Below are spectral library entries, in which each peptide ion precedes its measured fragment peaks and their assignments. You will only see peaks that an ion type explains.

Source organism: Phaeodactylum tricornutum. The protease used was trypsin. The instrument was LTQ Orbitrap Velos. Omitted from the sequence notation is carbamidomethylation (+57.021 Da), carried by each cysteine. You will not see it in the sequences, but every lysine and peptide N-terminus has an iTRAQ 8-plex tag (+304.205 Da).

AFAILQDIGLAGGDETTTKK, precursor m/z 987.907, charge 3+
244.093: 12% (internal QD); 305.210: 39% (intact tag); 357.176: 19% (internal LQD); 376.246: 86% (b1);
451.314: 49% (y1); 523.316: 47% (b2); 593.877: 17% (y5^2); 594.350: 71% (b3);
658.404: 30% (y6^2); 707.437: 100% (b4); 772.939: 21% (y9^2); 808.458: 32% (y10^2);
820.519: 51% (b5); 893.503: 27% (y12^2); 948.587: 24% (b6); 950.053: 18% (y13^2);
950.550: 28% (y13^2 13C); 981.902: 15% (precursor-18^3); 1007.559: 14% (y14^2); 1063.604: 92% (b7);
1085.701: 13% (y4); 1128.136: 18% (y16^2); 1176.681: 28% (b8); 1184.681: 21% (y17^2);
1233.709: 44% (b9); 1293.753: 15% (y19^2); 1315.799: 15% (y6); 1346.792: 19% (b10);
1417.826: 13% (b11); 1544.885: 29% (y9); 1615.906: 25% (y10)
Posterior probability: 99%